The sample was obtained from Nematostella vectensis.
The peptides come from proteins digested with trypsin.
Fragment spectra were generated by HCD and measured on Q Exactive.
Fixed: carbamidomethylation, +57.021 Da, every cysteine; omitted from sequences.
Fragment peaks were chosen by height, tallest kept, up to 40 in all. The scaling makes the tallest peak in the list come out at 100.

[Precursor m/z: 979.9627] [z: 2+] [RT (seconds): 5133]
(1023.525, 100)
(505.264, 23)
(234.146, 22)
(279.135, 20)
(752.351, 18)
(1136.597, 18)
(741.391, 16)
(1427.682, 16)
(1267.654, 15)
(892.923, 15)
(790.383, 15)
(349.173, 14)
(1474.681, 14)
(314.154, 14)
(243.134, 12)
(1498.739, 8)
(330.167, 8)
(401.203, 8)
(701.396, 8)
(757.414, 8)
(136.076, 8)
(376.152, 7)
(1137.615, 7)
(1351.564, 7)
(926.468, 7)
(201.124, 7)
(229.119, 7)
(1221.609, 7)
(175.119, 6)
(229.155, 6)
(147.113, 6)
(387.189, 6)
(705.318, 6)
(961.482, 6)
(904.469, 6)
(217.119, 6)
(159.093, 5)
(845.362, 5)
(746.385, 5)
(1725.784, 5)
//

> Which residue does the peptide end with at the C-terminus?
Lysine, i.e. K.

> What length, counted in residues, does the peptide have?
The peptide is 18 residues long.

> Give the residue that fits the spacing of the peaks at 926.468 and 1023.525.
Here the gap is 97.057, a match for proline (P) with its residue mass of 97.053.

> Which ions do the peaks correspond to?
{"y1+ +K": 147.113, "y2+ +S": 234.146, "y3+ +D": 349.173, "y5+ +GV": 505.264, "y7+ +HV": 741.391, "y9+ +GQ": 926.468, "y10+ +P": 1023.525, "y12+ +ML": 1267.654, "y13+ +C": 1427.682, "b16+": 1725.784, "y2-NH3+": 217.119, "b3-H2O+": 314.154, "int SL": 201.124, "int LE": 243.134, "int SLE": 330.167, "int SLEA": 401.203}

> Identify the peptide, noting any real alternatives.
MSLEACMLPGQHVGVDSK, high

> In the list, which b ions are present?
b16.

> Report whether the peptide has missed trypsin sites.
None were missed.

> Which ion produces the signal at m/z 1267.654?
It is y12+ at m/z 1267.654: the last 12 residues (MLPGQHVGVDSK), charge 1+.